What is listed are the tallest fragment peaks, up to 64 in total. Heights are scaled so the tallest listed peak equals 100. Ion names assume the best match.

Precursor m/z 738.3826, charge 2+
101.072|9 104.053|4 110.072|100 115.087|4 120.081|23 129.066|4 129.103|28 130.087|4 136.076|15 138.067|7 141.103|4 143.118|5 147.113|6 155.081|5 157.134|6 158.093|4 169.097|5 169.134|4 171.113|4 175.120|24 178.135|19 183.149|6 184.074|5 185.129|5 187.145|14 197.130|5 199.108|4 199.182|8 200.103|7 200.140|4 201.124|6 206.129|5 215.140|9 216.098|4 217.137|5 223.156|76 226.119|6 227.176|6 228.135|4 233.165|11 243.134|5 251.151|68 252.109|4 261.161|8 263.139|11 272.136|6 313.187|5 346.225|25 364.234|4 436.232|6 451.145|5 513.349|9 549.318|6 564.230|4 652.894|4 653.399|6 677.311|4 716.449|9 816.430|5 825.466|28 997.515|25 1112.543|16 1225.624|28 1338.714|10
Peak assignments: H immonium 110.072 | F immonium 120.081 | Y immonium 136.076 | y1-NH3 158.093 | y1 175.120 | internal LI-CO 199.182 | a2 223.156 | internal LI 227.176 | internal IF-CO 233.165 | b2 251.151 | internal IF 261.161 | y2-NH3 272.136 | b3-H2O 346.225 | b3 364.234 | y3 436.232 | internal DGDY 451.145 | y4 549.318 | y6 825.466 | y8 997.515 | y9 1112.543 | y10 1225.624 | y11 1338.714
Matches:
1) HLIDGDYIIFNR 99%
PTMs: none | Calculated monoisotopic mass: 1474.7569 Da | Error: -4.2 ppm | Intensity explained: 65% | Backbone bonds with an ion: 8 of 11 | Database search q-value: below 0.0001 | Taxon: Neurospora crassa | Residues the ladder does not order: G5-D6, Y7-I8, F10-N11

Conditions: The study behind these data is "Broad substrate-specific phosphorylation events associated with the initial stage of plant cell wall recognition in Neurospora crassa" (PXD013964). Species: Neurospora crassa. Conditions of this sample: strain: FGSC 2489; genotype: wild type; medium: Vogel's salts, pre-grown on 2% sucrose; treatment: cellobiose; dose: 0.5%; time: 2 minute. Protease: trypsin. Source instrument: Q Exactive.